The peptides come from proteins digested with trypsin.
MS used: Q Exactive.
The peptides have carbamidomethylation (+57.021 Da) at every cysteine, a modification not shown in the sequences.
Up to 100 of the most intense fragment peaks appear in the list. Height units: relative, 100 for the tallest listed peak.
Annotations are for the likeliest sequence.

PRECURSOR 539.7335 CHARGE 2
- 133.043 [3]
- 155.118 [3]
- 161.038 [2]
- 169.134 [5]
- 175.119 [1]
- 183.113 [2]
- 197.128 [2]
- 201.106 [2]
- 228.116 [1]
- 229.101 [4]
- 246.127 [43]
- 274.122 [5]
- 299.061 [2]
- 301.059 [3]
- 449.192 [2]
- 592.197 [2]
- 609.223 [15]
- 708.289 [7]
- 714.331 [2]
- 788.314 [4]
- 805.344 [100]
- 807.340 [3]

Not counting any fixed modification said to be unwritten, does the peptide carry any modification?
No modification to report.

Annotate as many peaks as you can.
175.119,y1
449.192,y3
609.223,y4
708.289,y5
805.344,y6
274.122,b2
592.197,y4-NH3
788.314,y6-NH3
133.043,a1
246.127,a2
169.134,internal PV-CO
197.128,internal PV

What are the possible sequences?
CLPVCCNR, probability 99%

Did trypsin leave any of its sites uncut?
The peptide contains none.